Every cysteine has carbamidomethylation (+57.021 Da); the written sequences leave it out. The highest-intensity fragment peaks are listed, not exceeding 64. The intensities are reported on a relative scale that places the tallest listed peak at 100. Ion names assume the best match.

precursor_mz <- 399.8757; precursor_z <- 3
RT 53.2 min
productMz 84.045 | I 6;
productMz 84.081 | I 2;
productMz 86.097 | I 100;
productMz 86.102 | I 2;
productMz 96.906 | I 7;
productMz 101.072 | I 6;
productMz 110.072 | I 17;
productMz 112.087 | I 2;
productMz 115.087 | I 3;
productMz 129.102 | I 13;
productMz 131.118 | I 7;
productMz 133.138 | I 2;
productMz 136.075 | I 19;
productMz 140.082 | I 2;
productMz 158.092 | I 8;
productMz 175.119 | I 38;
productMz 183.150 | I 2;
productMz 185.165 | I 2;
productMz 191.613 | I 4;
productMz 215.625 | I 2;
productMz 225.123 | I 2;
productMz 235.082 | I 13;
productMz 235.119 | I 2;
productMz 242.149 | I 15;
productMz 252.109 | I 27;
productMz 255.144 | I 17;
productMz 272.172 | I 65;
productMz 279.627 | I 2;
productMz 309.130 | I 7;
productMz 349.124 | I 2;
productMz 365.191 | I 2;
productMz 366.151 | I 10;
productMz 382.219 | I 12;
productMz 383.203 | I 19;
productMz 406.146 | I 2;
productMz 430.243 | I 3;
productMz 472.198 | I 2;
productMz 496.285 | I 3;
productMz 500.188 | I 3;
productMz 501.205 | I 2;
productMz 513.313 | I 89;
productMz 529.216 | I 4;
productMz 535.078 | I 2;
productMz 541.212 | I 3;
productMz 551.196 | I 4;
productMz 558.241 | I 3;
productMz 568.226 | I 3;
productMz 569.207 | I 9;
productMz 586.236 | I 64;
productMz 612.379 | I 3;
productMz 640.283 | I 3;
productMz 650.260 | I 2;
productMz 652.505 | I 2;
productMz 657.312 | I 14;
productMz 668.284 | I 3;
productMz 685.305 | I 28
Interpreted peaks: 175.119: y1 +R; 272.172: y2 +P; 513.313: y4 +IQ; 612.379: y5 +V; 252.109: b2 +NH; 309.130: b3 +G; 366.151: b4 +G; 529.216: b5 +Y; 586.236: b6 +G; 685.305: b7 +V; 158.092: y1-NH3; 255.144: y2-NH3; 382.219: y3-H2O; 383.203: y3-NH3; 496.285: y4-NH3; 235.082: b2-NH3; 349.124: b4-NH3; 568.226: b6-H2O; 569.207: b6-NH3; 668.284: b7-NH3; 558.241: a6; 657.312: a7; 242.149: internal IQ; 84.045: Imm-Q-NH3; 86.097: Imm-L/I; 101.072: Imm-Q; 110.072: Imm-H; 112.087: Imm-R-NH3; 136.075: Imm-Y
Rank 1: NHGGYGVIQPR, near certain, 99%
Mods: none
Precursor error: +0.2 ppm
Backbone bonds with an ion: 8 of 10
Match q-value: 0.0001
Observed mass: 1196.605 Da
Residues the ladder does not order: N1-H2, I8-Q9

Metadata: For digestion, trypsin was used. Spectra were acquired by HCD fragmentation; the instrument was Q Exactive.